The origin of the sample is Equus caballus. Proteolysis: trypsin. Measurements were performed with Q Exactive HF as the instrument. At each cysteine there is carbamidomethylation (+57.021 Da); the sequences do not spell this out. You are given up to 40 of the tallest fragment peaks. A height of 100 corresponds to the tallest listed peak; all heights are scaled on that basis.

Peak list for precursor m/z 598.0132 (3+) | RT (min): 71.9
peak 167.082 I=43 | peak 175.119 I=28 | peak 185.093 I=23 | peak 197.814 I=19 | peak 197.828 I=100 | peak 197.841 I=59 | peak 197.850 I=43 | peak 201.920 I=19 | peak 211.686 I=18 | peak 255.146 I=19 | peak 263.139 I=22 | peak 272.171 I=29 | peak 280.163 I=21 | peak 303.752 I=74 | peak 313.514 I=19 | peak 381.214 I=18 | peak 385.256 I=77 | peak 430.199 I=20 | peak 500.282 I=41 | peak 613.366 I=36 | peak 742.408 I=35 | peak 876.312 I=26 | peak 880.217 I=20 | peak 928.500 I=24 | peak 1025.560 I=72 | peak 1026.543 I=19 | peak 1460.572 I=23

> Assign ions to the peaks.
175.119 = y1, 272.171 = y2, 385.256 = y3, 500.282 = y4, 613.366 = y5, 742.408 = y6, 928.500 = y8, 1025.560 = y9, 255.146 = y2-NH3

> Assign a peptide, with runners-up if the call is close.
1. VGVPSLTLPSVELDLPR - very strong, 99%